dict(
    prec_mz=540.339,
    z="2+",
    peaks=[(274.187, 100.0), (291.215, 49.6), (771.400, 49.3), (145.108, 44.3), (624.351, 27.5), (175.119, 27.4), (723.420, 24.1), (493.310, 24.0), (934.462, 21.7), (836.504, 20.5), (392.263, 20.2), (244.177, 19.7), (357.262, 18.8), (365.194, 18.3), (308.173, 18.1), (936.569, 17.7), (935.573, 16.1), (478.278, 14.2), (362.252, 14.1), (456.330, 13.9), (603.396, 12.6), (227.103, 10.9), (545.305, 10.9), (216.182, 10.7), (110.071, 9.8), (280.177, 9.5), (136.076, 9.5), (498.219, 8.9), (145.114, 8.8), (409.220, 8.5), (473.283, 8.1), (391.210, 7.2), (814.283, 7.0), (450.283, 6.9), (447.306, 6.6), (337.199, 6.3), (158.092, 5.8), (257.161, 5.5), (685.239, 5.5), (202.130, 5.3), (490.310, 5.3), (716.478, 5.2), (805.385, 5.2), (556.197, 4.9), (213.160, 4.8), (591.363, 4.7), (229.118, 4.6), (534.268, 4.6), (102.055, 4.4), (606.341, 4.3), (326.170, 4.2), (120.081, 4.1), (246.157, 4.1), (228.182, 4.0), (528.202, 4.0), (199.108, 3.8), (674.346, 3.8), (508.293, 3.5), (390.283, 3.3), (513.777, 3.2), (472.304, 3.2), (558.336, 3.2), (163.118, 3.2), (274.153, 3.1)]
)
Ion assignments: 291.215 (y1 +K(+144.10)); 392.263 (y2 +T); 493.310 (y3 +T); 624.351 (y4 +M); 723.420 (y5 +V); 836.504 (y6 +I); 244.177 (b1 +(+144.10)-V); 357.262 (b2 +I); 456.330 (b3 +V); 274.187 (y1-NH3); 606.341 (y4-H2O); 216.182 (a1); 213.160 (internal IV); 145.108 (intact tag)
Sequence: (+144.10)-VIVMTTK(+144.10) [firm, 99%]
Elemental formula: C43[13C]6H90N10[15N]2O12S; Intensity explained: 46%; Backbone bonds with an ion: 6 of 6; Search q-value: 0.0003; Protein match: Tyrosine-protein phosphatase non-receptor type 11 (Ptpn11, P35235); Residues: 352-358; Organism: Mus musculus

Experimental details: Organism: Mus musculus. Sample details: material: sperm; itraq mix: Cmtm4 knockout and wild type. Peptides were generated by digestion with trypsin. MS used: Q Exactive.